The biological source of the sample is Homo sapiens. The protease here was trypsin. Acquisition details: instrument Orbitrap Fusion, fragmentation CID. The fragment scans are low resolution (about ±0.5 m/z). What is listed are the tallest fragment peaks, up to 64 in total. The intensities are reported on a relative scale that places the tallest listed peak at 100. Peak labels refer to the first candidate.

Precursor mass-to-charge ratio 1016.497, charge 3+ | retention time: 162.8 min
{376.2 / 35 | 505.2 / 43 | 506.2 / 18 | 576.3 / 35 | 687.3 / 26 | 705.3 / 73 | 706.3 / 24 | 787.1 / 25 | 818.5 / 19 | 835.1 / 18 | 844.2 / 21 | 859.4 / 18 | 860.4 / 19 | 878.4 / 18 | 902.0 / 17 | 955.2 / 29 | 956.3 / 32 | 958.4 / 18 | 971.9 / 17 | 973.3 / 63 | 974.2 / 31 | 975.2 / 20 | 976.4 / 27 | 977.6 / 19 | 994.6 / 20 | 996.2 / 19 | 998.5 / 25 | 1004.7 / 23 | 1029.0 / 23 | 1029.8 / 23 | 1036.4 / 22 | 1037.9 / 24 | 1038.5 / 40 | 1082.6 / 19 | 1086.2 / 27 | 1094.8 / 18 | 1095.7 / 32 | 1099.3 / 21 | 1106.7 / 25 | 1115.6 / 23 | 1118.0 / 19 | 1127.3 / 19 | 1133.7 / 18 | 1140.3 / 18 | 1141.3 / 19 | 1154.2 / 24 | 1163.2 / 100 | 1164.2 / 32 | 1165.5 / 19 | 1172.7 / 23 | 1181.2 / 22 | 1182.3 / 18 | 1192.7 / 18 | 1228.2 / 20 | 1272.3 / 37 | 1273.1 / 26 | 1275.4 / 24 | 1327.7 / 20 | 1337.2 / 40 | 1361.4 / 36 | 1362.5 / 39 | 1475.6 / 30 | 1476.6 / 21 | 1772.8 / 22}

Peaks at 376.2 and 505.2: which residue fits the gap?
A gap of 129.0 fits glutamate (E), residue mass 129.0.

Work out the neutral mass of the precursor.
In daltons, 3046.469, from (m/z − 1.00728) × 3.

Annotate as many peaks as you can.
376.2 is y1, 505.2 is y2, 576.3 is y3, 705.3 is y4, 818.5 is y5, 976.4 is y7, 844.2 is y14^2, 1038.5 is y18^2, 1181.2 is y21^2, 973.3 is b8, 1141.3 is b10, 1361.4 is b12, 1475.6 is b13, 1772.8 is b16, 1036.4 is b19^2, 1115.6 is b21^2, 1272.3 is b24^2, 687.3 is y4-18, 958.4 is y7-18, 835.1 is y14-18^2, 1029.0 is y18-18^2, 1086.2 is y19-18^2, 955.2 is b8-18, 956.3 is b8-17, 1163.2 is b22-18^2, 787.1 is y13^2 or b14^2, 506.2 is y2 isotope, 706.3 is y4 isotope, 974.2 is b8 isotope, 977.6 is y7 isotope, 1476.6 is b13 isotope

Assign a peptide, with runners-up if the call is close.
  SC[+57.0215]FEYTANPAGYNPSISIVGTLEAEK[+229.1629] (almost certain, 99%)